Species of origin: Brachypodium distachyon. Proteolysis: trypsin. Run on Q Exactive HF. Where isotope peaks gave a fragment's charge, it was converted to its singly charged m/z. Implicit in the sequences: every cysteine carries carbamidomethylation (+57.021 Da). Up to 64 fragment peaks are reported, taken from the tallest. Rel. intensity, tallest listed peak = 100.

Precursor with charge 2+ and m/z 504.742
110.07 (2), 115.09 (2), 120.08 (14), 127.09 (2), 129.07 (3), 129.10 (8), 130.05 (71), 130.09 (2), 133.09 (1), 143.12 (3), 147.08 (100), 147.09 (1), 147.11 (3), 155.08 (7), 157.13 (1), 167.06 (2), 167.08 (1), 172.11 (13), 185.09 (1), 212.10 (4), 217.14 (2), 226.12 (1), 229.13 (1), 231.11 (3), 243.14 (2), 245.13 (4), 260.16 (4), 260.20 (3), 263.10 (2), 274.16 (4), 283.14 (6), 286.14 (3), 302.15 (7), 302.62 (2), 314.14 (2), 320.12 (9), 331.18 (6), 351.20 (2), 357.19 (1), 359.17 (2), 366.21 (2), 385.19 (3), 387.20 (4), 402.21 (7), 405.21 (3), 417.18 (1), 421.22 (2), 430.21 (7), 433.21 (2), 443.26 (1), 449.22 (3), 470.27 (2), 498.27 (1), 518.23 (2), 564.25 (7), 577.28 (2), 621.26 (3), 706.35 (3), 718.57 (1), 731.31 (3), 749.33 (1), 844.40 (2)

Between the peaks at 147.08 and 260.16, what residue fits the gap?
The gap is 113.08, which matches leucine or isoleucine (L/I), residue mass 113.08.

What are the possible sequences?
AGPGFFDGLQ, probability 99%

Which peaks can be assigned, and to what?
147.08 -> y1, 260.16 -> y2, 129.07 -> b2, 226.12 -> b3, 283.14 -> b4, 430.21 -> b5, 577.28 -> b6, 130.05 -> y1-NH3, 243.14 -> y2-NH3, 844.40 -> b9-H2O, 402.21 -> a5, 127.09 -> int GP-CO, 155.08 -> int GP, 212.10 -> int GPG, 263.10 -> int FD, 286.14 -> int DGL, 302.15 -> int PGF, 320.12 -> int FDG, 359.17 -> int GPGF, 433.21 -> int FDGL, 449.22 -> int PGFF, 564.25 -> int PGFFD, 621.26 -> int PGFFDG, 120.08 -> imm(F)

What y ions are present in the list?
y1 and y2.

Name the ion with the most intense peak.
m/z 147.08 represents y1, namely the last residue (Q), charge 1+.

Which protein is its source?
Porphobilinogen deaminase, chloroplastic (LOC100836032, I1HXN5), residues 348 to 357.